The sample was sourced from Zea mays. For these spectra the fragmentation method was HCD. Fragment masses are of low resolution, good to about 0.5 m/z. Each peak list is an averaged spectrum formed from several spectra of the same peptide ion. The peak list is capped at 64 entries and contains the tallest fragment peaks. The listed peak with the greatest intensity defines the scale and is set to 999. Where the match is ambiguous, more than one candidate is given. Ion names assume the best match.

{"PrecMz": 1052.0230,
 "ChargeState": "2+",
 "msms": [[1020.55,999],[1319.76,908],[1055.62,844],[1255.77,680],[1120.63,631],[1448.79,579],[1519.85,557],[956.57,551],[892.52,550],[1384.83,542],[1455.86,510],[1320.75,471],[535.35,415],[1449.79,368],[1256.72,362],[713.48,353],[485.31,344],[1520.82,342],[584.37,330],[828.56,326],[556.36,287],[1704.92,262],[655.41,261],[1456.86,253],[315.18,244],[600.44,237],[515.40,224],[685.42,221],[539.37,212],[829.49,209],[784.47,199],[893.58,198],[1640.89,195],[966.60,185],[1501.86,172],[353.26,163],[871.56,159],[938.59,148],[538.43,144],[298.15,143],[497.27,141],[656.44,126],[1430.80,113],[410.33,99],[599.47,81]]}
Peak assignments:
- y4, 535.35
- y7, 892.52
- y8, 1020.55
- y11, 1319.76
- y12, 1448.79
- y13, 1519.85
- y15, 1704.92
- b6, 584.37
- b7, 655.41
- b8, 784.47
- b9, 871.56
- y12-H2O, 1430.80
- y13-H2O, 1501.86
- b10-H2O, 966.60
- a6, 556.36
- b7 isotope, 656.44
- y7 isotope, 893.58
- y11 isotope, 1320.75
- y12 isotope, 1449.79
- y13 isotope, 1520.82
Peptide: VAVEGQAESIVQDIENM[+15.9949]VR
Reliability: 0.99
Molecular formula: C87H147N25O33S
Theoretical neutral mass: 2102.0314 Da
Cleavages seen: 8 of 18